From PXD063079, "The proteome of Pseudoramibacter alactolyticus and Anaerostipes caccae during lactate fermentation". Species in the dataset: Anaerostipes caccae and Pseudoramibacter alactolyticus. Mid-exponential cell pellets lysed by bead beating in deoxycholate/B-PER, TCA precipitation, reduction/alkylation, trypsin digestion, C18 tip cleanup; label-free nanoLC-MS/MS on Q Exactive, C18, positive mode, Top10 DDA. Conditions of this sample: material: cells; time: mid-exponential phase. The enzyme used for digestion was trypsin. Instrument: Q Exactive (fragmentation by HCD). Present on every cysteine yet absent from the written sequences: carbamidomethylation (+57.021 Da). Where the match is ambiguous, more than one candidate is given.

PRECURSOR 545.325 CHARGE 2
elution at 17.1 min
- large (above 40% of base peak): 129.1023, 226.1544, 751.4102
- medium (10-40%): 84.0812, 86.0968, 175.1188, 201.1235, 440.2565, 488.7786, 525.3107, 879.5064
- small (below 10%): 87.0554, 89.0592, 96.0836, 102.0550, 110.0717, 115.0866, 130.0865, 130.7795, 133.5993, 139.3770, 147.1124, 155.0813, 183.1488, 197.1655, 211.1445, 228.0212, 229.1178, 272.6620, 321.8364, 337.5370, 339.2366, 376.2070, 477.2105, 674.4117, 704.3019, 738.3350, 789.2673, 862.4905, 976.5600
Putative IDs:
- IPKPEPVGPR [99%]
PTMs: none
Chemical formula: C50H84N14O13
Intensity explained: 67%
Bond coverage: 5 of 9
Protein's organism: Pseudoramibacter alactolyticus
Fragment ions:
- immonium K-NH3, 84.0812
- immonium L/I, 86.0968
- immonium E, 102.0550
- internal-GP, 155.0813
- y(1), 175.1188
- a(2), 183.1488
- b(2), 211.1445
- internal-PK, 226.1544
- b(3), 339.2366
- y(7)++, 376.2070
- y(8)++, 440.2565
- y(9)++, 488.7786
- y(5), 525.3107
- y(7), 751.4102
- y(8)-NH3, 862.4905
- y(8), 879.5064
- y(9), 976.5600